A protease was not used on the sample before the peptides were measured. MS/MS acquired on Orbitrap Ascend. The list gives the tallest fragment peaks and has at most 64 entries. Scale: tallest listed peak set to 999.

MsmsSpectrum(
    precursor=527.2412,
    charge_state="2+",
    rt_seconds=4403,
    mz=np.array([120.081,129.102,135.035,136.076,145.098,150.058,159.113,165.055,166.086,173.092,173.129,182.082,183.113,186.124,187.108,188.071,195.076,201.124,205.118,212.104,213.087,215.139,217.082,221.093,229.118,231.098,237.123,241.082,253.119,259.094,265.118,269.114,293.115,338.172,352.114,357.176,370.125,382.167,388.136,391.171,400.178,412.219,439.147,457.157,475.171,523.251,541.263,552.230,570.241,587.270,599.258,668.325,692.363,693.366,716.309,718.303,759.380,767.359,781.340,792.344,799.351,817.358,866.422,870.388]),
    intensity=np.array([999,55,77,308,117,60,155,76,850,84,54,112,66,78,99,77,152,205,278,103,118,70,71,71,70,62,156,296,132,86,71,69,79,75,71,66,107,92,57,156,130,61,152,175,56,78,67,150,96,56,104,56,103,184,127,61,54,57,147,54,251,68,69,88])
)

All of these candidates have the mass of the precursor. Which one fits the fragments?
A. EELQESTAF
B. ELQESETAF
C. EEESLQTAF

C, peptide EEESLQTAF. A count of matched b and y ions gives 6 for A, 6 for B and 8 for C.

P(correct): 99%
Assignments: y1 at 166.086, y2 at 237.123, y3 at 338.172, b2 at 259.094, b3 at 388.136, b4 at 475.171, b6 at 716.309, b7 at 817.358, b2-H2O at 241.082, b3-H2O at 370.125, b4-H2O at 457.157, b5-H2O at 570.241, b7-H2O at 799.351, b8-H2O at 870.388, a2 at 231.098, internal-TA-CO at 145.098, internal-TA at 173.092, internal-SL-CO at 173.129, internal-SL-H2O at 183.113, internal-SL at 201.124, internal-ES at 217.082, F immonium at 120.081